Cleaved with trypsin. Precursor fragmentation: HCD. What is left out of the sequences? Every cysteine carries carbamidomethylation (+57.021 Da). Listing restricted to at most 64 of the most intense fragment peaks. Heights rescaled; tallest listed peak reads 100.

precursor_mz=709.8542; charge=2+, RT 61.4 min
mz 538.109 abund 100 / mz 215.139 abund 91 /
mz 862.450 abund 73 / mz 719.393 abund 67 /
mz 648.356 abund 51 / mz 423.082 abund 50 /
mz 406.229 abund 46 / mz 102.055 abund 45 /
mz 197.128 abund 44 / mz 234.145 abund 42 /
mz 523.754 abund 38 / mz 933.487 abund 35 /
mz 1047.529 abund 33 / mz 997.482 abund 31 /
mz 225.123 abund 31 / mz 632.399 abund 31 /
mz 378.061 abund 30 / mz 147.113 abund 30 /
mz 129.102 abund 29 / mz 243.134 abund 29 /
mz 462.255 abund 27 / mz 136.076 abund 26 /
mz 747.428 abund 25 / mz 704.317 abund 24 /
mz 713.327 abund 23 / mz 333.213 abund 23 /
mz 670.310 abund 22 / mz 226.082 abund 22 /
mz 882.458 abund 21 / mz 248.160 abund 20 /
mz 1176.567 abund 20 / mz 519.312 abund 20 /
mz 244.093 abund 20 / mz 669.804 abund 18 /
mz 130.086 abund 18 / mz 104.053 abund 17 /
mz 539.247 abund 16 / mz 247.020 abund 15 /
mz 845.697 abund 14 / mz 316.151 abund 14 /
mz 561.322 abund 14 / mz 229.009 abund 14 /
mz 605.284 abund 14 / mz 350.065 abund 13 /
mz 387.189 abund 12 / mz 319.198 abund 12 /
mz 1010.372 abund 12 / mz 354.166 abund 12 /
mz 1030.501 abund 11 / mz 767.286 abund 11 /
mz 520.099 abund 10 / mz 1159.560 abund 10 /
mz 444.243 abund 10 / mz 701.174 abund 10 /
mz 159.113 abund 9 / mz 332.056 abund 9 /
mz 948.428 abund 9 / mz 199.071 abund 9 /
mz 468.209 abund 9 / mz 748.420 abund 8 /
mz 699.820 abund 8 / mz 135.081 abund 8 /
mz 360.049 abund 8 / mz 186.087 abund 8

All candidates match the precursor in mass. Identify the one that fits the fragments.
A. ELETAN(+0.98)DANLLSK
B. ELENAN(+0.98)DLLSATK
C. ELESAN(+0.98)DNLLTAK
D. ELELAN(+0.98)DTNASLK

B (ELENAN(+0.98)DLLSATK). Matched b and y ions by option: 5 for A, 12 for B, 5 for C and 4 for D.

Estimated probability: 0.99
Assignments: 102.055 is a1; 129.102 is y1-H2O; 130.086 is y1-NH3; 147.113 is y1; 215.139 is a2; 225.123 is b2-H2O; 243.134 is b2; 248.160 is y2; 319.198 is y3; 354.166 is b3-H2O; 406.229 is y4; 468.209 is b4-H2O; 519.312 is y5; 539.247 is b5-H2O; 632.399 is y6; 747.428 is y7; 862.450 is y8; 933.487 is y9; 1030.501 is y10-NH3; 1047.529 is y10; 1176.567 is y11